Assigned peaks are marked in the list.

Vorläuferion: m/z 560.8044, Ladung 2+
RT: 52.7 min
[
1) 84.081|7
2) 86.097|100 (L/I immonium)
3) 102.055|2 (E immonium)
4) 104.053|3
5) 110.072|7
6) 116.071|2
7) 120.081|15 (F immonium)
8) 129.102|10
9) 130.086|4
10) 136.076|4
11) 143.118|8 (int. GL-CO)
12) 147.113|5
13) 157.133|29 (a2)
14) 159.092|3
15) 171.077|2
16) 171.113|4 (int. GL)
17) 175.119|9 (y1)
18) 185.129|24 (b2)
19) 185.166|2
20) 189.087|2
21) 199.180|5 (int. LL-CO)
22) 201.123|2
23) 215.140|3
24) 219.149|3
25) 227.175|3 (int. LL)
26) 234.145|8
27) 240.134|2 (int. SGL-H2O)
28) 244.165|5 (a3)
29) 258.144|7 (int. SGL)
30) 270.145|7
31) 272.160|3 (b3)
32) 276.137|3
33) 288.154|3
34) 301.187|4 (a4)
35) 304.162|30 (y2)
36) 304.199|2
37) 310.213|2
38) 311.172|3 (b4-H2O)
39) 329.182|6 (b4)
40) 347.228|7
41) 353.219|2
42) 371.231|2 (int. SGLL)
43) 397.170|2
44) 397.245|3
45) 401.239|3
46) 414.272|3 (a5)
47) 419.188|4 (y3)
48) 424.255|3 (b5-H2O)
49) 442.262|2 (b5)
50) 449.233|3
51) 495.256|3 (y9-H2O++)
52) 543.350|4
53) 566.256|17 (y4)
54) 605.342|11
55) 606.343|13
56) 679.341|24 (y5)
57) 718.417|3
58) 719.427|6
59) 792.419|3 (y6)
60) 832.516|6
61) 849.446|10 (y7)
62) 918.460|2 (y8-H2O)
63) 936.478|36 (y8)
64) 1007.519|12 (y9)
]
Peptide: IASGLLFDER - secure
Modifications: none; Molecular formula: C50H81N13O16; Precursor mass error: +1.6 ppm; Observed mass: 1119.594 Da; Stretches of unproven order: none

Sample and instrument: The sample under study is from Maribacter sp. MAR_2009_72. Conditions of this sample: strain: MAR_2009_72 (DSM 29384); material: cells; medium: HaHa_100V with 0.3 g/L casamino acids; treatment: galactose; dose: 2 g/L; time: harvest at OD600 0.25. Peptides were generated by digestion with trypsin. The peptide ions were fragmented by HCD; the mass spectrometer was Q Exactive HF.